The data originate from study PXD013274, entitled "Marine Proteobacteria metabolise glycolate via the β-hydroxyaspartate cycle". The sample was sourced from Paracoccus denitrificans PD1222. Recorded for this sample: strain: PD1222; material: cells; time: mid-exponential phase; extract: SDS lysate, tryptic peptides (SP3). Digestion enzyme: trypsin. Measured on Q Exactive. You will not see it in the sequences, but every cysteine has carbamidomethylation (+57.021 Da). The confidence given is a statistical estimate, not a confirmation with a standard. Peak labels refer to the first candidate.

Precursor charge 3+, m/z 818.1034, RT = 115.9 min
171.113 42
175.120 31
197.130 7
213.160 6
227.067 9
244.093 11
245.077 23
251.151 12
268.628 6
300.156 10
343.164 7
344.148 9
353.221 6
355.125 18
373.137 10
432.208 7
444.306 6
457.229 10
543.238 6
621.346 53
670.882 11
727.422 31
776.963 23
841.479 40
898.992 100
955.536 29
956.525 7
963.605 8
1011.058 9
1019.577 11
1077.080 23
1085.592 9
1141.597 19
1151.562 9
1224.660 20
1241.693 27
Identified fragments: y1 +R (175.120), y3 +IR (444.306), y10 (1241.693), y10^2 (621.346), y11^2 +V (670.882), y12^2 +L (727.422), y13^2 +V (776.963), y14^2 +E (841.479), y15^2 +D (898.992), y16^2 +I (955.536), y17^2 +Q (1019.577), y18^2 +D (1077.080), y19^2 +E (1141.597), b2 +GI (171.113), b3 +E (300.156), b5 +DQ (543.238), y10-NH3 (1224.660), y17-NH3^2 (1011.058), internal VP (197.130), internal VL (213.160), internal ED-H2O (227.067), internal DQ (244.093), internal ED (245.077), internal DEV (344.148), internal EDQ-H2O (355.125), internal EDQ (373.137), internal IDEV (457.229)
Top candidate: GIEDQIDEVLVPTEEVIEIRR
Conf.: high, 99%
Calculated mass: 2451.2857 Da | Precursor error: +1.1 ppm | Share of listed intensity explained: 90% | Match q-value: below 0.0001 | Taxon: Paracoccus denitrificans | Neutral mass: 2451.288 Da